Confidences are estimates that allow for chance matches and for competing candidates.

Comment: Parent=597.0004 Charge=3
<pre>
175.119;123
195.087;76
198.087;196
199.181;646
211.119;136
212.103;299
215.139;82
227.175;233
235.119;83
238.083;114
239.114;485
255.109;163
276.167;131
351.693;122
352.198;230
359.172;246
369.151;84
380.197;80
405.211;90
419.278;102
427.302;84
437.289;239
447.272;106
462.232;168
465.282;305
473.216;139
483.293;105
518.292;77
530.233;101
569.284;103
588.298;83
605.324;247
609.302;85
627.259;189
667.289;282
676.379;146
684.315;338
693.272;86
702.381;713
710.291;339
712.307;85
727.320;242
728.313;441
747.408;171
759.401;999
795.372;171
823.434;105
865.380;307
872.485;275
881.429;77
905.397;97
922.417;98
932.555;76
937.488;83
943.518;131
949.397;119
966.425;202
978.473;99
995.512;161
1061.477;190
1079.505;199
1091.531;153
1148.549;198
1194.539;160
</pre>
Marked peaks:
y7 759.401
y6 702.381
y8 872.485
y5 605.324
b6 747.408
y9 943.518
y2 276.167
y1 175.119
y6(2+) 351.693
b3 405.211
y5-17 588.298
y7(2+) 380.197
y4 518.292
Best candidate: YLQQTLVAIGPSLETR
Est. probability: 99%
PTMs: none | Molecular formula: C80H133N21O25 | Calculated mass: 1787.9781 Da | Explained intensity: 26% | Cleavages seen: 10 of 15 | Source protein: non-specific serine/threonine protein kinase (g.40580, A0A1B6FXB6) | Protein positions: 384-399

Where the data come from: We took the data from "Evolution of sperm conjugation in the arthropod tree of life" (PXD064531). The sample: organism: Cuerna striata; material: spermatostyles (pooled from several males); extract: SDS-PAGE gel slice, in-gel tryptic digest; fraction: gel slice 3. Peptides were generated by digestion with trypsin. MS used: Orbitrap Fusion Lumos.